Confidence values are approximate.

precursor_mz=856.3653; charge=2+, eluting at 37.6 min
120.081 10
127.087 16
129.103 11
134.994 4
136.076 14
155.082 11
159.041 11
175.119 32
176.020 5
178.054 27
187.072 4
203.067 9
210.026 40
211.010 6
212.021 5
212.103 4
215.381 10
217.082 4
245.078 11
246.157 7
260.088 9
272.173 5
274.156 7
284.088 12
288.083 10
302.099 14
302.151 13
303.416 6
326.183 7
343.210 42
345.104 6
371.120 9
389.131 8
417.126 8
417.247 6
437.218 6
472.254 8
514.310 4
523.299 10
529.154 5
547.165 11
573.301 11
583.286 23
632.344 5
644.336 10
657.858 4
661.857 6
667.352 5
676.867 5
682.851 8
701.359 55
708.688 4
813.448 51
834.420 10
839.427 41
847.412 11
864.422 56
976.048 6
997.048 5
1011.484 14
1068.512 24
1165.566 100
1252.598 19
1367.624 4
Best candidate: [+43.0058]-DEGDSPGFYGATEPAR
Reliability: probable
Also possible: nothing close
Modifications: carbamylation on the N-terminus
Elemental formula: C72H102N20O29
Calculated mass: 1710.7122 Da
Mass error: +2.3 ppm
Intensity explained: 62%
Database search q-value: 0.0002
Measured neutral mass: 1710.716 Da
Fragment ions: y11 (1165.566), y8 (864.422), y7 (701.359), y3 (343.210), y1 (175.119), y10 (1068.512), y11++ (583.286), y12 (1252.598), int(PG-CO) (127.087), y9 (1011.484), Imm-Y (136.076), int(EGD) (302.099), int(PGF) (302.151), int(EGD-H2O) (284.088), y5 (573.301), b5 (547.165), int(PG) (155.082), b1 (159.041), y6 (644.336), b2 (288.083), Imm-F (120.081), a2 (260.088), int(DS) (203.067), y4 (472.254), int(EGDS) (389.131), y2 (246.157), y3-NH3 (326.183), b3 (345.104), b5-H2O (529.154), y13 (1367.624), int(EG) (187.072)

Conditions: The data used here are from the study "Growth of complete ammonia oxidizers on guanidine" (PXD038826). organism=Candidatus Nitrospira inopinata. Proteins were proteolysed with trypsin. Fragmentation was carried out by HCD, with Q Exactive HF as the instrument.